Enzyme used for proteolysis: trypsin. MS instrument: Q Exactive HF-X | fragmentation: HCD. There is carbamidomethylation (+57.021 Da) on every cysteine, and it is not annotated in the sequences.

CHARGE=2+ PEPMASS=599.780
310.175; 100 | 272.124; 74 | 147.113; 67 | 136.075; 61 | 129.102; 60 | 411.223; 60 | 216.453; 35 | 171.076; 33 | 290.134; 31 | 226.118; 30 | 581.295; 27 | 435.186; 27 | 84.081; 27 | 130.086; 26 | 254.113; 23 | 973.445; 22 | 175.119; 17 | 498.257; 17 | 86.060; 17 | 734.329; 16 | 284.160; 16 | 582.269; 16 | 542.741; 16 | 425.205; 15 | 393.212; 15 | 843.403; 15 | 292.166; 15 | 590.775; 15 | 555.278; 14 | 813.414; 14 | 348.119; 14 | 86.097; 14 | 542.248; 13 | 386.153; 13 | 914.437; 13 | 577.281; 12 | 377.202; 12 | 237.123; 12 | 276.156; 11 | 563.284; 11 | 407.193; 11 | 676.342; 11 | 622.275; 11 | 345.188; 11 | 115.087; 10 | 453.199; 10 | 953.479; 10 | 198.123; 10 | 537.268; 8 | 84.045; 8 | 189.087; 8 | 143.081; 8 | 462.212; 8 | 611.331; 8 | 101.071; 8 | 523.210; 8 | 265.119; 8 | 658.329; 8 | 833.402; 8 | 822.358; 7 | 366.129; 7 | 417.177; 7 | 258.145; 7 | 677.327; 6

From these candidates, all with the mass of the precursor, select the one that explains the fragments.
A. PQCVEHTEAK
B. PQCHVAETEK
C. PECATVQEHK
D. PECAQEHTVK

Selected: B, PQCHVAETEK.

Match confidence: very high
Peak annotations: y(1) at 147.113, y(2) at 276.156, y(3) at 377.202, y(5) at 577.281, y(6) at 676.342, y(7) at 813.414, y(8) at 973.445, b(2) at 226.118, b(3) at 386.153, b(4) at 523.210, b(5) at 622.275, b(7) at 822.358, b(8)^2+ at 462.212, y(1)-H2O at 129.102, y(1)-NH3 at 130.086, y(2)-H2O at 258.145, y(6)-H2O at 658.329, y(9)-H2O^2+ at 542.248, y(9)-NH3^2+ at 542.741, b(8)-H2O^2+ at 453.199, a(2) at 198.123, precursor-H2O^2+ at 590.775, immonium E-H2O at 84.045, immonium K-NH3 at 84.081, immonium Q at 101.071